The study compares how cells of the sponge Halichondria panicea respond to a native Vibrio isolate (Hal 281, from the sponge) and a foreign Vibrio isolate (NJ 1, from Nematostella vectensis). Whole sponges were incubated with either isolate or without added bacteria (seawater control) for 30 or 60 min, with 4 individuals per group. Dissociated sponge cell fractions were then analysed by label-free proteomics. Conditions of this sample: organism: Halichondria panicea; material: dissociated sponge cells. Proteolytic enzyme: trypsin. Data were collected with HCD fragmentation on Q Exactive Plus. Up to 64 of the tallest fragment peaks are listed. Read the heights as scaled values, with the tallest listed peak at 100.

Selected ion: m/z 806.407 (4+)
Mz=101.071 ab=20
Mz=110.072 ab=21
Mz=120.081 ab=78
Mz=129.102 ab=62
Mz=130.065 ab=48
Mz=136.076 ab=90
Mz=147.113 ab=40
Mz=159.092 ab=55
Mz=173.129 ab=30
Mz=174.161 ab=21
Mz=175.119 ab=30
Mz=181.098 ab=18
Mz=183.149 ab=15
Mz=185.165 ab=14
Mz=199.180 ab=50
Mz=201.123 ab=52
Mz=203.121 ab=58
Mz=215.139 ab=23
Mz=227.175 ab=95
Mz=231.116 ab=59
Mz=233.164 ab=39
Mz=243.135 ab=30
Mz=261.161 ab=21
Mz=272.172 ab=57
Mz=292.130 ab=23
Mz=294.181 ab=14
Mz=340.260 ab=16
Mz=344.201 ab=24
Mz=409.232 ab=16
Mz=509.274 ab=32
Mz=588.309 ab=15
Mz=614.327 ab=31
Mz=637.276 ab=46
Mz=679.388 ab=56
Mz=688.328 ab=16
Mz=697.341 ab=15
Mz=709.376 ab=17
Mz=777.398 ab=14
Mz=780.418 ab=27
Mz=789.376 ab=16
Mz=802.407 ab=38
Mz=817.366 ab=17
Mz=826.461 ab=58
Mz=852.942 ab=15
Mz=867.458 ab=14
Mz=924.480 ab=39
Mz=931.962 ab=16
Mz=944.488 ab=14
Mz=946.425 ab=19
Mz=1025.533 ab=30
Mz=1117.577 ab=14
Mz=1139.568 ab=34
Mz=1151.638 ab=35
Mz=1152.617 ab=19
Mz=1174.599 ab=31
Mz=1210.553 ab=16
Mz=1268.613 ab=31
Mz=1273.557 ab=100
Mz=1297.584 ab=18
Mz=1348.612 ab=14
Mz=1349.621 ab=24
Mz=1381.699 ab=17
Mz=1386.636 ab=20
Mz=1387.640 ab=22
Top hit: RTPPAGVFYQGWSATPIAN(-nh3)GSLGHDIHHPR (confidence 0.35); alternatively other (confidence 0.65)
Observed mass: 3221.599 Da
Annotation: Imm-Q (101.071), Imm-H (110.072), Imm-F (120.081), Imm-Y (136.076), Imm-W (159.092), y1 (175.119), y2 (272.172), y3 (409.232), b7 (679.388), y13-H2O++ (688.328), y13++ (697.341), y15++ (802.407), b8 (826.461), y16++ (852.942), y18++ (931.962), b10 (1117.577), b11 (1174.599)